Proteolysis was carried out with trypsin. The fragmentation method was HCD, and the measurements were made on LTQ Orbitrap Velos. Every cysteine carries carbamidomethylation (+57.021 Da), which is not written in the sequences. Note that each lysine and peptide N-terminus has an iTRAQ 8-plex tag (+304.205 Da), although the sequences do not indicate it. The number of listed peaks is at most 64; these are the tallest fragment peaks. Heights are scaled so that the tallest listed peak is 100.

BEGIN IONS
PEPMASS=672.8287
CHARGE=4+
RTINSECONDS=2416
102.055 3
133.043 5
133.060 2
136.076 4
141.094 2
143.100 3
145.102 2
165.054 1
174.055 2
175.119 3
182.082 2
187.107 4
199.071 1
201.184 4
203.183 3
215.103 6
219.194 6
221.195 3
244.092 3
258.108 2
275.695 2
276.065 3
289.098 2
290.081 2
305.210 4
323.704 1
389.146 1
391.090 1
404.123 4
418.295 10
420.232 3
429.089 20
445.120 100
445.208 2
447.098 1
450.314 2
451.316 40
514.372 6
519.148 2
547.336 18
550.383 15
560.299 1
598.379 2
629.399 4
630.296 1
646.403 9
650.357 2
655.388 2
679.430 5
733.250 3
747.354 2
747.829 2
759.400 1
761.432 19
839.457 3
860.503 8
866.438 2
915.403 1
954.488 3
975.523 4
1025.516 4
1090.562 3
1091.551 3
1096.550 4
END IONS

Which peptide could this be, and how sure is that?
LEVDVDDCQDVAADCEVK (secure, 99%)

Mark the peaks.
[(451.316, "y1"), (550.383, "y2"), (275.695, "y2^2+"), (679.430, "y3"), (839.457, "y4"), (420.232, "y4^2+"), (954.488, "y5"), (1025.516, "y6"), (1096.550, "y7"), (418.295, "b1"), (547.336, "b2"), (646.403, "b3"), (761.432, "b4"), (860.503, "b5"), (975.523, "b6"), (1090.562, "b7"), (258.108, "AAD internal"), (389.146, "CEV internal"), (391.090, "DDC internal"), (404.123, "DCQ internal"), (519.148, "DDCQ internal"), (102.055, "imm. E"), (133.043, "imm. C(cam)"), (305.210, "intact tag"), (1091.551, "b7 isotope")]

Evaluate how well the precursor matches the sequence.
Using the theoretical m/z of 672.8293, one obtains an error of -0.8 ppm.

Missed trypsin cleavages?
No missed sites.

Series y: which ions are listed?
y1, y2, y3, y4, y5, y6 and y7.